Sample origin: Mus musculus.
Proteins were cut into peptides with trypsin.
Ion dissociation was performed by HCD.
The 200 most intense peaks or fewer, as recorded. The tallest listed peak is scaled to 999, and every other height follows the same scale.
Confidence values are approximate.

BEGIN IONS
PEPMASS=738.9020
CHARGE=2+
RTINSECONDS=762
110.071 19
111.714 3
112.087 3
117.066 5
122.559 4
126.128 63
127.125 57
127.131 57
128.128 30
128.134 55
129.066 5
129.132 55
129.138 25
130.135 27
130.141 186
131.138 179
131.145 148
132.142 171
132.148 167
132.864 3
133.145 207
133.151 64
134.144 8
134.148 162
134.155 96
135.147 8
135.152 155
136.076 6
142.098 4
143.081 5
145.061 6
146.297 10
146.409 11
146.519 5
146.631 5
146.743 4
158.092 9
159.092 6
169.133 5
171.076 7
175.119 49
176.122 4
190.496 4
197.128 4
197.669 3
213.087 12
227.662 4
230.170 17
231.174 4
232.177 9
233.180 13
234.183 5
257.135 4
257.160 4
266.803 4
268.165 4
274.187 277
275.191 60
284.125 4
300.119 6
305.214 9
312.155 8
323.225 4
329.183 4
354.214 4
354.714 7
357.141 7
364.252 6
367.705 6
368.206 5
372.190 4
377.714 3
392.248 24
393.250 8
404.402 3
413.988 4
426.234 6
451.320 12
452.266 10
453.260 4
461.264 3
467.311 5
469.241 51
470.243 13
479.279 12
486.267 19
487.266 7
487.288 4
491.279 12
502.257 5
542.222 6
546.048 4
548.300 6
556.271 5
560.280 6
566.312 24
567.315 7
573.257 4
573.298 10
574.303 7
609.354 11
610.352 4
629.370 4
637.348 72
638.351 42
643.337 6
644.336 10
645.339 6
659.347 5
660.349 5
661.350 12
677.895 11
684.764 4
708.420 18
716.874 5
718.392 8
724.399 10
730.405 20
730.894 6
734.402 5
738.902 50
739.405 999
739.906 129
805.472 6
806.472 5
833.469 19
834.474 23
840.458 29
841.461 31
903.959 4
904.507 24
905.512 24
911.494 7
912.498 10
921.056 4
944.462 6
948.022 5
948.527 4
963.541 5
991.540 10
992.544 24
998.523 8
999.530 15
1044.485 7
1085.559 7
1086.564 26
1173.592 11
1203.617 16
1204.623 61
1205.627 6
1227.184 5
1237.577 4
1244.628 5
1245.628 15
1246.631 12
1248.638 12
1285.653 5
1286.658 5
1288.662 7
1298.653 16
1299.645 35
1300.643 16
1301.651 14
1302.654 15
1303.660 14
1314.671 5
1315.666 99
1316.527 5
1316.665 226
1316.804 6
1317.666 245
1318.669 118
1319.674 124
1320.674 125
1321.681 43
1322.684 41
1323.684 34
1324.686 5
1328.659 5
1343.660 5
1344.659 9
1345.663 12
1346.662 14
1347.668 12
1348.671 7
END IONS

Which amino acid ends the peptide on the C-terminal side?
Arginine (R).

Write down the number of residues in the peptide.
It has 12 residues.

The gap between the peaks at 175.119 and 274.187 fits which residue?
The step is 99.068; valine (V) has residue mass 99.068 and matches it.

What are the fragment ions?
175.119 y1 | 274.187 y2 | 486.267 y4 | 573.298 y5 | 644.336 y6 | 840.458 y8 | 911.494 y9 | 998.523 y10 | 1085.559 y11 | 392.248 b1 | 479.279 b2 | 566.312 b3 | 637.348 b4 | 734.402 b5 | 833.469 b6 | 904.507 b7 | 991.540 b8 | 1203.617 b10 | 158.092 y1-NH3 | 257.160 y2-NH3 | 372.190 y3-NH3 | 469.241 y4-NH3 | 556.271 y5-NH3 | 461.264 b2-H2O | 548.300 b3-H2O | 1285.653 b11-NH3 | 364.252 a1 | 609.354 a4 | 805.472 a6 | 963.541 a8 | 738.902 p++ | 268.165 internal APV | 300.119 internal SPN(+0.98) | 312.155 internal PN(+0.98)V | 112.087 R-NH3 immonium | 305.214 intact tag | 126.128 reporter ion | 127.125 reporter ion | 127.131 reporter ion | 128.128 reporter ion | 128.134 reporter ion | 129.132 reporter ion | 129.138 reporter ion | 130.135 reporter ion | 130.141 reporter ion | 131.138 reporter ion | 131.145 reporter ion | 132.142 reporter ion | 132.148 reporter ion | 133.145 reporter ion | 133.151 reporter ion | 134.144 reporter ion | 134.148 reporter ion | 134.155 reporter ion | 135.147 reporter ion | 135.152 reporter ion | 176.122 y1 iso1 | 275.191 y2 iso1 | 393.250 b1 iso1 | 470.243 y4-NH3 iso1 | 567.315 b3 iso1 | 574.303 y5 iso1 | 610.352 a4 iso1 | 638.351 b4 iso1 | 645.339 y6 iso1 | 806.472 a6 iso1 | 841.461 y8 iso1 | 905.512 b7 iso1 | 1286.658 b11-NH3 iso1

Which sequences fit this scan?
1. (+304.21)-SSSAPVASPN(+0.98)VR: 99%

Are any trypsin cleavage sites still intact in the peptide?
None.

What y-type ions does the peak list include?
y1, y2, y4, y5, y6, y8, y9, y10 and y11.

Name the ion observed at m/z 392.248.
m/z 392.248 is b1: the first residue (S), charge 1+.

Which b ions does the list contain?
b1, b2, b3, b4, b5, b6, b7, b8 and b10.